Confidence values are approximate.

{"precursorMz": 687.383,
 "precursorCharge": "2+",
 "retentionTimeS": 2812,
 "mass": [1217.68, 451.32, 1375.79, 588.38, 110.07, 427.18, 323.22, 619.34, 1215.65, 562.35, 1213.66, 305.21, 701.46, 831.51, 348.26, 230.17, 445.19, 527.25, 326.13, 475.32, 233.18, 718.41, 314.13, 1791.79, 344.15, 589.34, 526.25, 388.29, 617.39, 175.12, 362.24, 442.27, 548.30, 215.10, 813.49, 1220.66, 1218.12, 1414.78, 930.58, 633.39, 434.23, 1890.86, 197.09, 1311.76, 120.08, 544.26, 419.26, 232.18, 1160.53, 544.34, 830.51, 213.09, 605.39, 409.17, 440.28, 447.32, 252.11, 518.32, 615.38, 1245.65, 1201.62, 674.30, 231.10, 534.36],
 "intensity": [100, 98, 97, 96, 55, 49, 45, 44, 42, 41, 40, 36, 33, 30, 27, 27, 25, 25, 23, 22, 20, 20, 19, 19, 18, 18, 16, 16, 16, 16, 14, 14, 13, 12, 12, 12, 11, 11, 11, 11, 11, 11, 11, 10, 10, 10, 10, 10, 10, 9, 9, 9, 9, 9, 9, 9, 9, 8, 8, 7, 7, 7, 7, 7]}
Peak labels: 451.32 [y1 +K[+304.2071]] | 588.38 [y2 +H] | 701.46 [y3 +L] | 830.51 [y4 +E] | 215.10 [b2 +[+42.0106]-AT] | 344.15 [b3 +E] | 445.19 [b4 +T] | 544.26 [b5 +V] | 197.09 [b2-H2O] | 326.13 [b3-H2O] | 427.18 [b4-H2O] | 526.25 [b5-H2O] | 110.07 [imm. H] | 305.21 [whole tag]
Peptide call: [+42.0106]-ATETVELHK[+304.2071] 99%
Mods: acetylation on the N-terminus and a TMTpro tag on K9
Molecular formula: C54[13C]7H101N13[15N]2O20
Theoretical neutral mass: 1372.7523 Da
Cleavages seen: 7 of 8
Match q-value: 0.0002
Protein: SAP domain-containing ribonucleoprotein (Sarnp, Q498U4)
Protein's organism: Rattus norvegicus
Neutral mass: 1372.751 Da

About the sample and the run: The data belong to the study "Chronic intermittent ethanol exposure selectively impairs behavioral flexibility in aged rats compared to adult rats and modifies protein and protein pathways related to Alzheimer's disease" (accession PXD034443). Biological source: Rattus norvegicus. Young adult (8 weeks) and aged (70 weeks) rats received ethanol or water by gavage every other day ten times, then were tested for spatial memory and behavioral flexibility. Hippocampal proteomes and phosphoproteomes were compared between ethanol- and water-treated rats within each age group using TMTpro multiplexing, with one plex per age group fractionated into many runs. The sample: material: hippocampus; time: aged (70 weeks old at start); tmt mix: ethanol gavage and water gavage rats; fraction: 11. Enzyme used for proteolysis: trypsin. Data were collected on Q Exactive HF.